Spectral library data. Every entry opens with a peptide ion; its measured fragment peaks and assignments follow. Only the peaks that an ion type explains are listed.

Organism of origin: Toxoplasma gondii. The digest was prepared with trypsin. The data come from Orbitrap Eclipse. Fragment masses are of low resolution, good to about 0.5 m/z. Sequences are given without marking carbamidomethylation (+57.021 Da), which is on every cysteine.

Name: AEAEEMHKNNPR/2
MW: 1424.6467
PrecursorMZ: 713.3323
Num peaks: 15
173.05 13 a2
201.04 24 b2
272.25 36 y2 or b3
373.14 16 a4
383.20 28 b4-H2O
386.38 26 y3
500.29 20 y4
513.59 29 y8++
613.49 100 y10++
628.37 47 y5
677.91 13 y11++
704.57 57 precursor-H2O++
765.56 15 y6
896.52 33 y7
1025.50 17 y8
Probability: 99%

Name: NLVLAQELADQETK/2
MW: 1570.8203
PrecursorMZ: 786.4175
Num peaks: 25
129.11 14 y1-H2O
200.12 89 a2
228.12 79 b2
248.13 13 y2
299.19 12 a3
310.17 11 b3-NH3
327.20 100 b3
377.18 11 y3
412.28 14 a4
440.32 16 b4
483.36 12 a5
488.24 14 y4-NH3
505.28 18 y4
602.36 14 y5-H2O
620.35 23 y5
691.41 30 y6
768.53 10 b7
804.43 25 y7
933.55 31 y8
1061.71 22 y9
1062.56 11 y9 13C
1132.65 53 y10
1245.80 54 y11
1344.79 14 y12
1345.77 13 y12 13C
Probability: 99%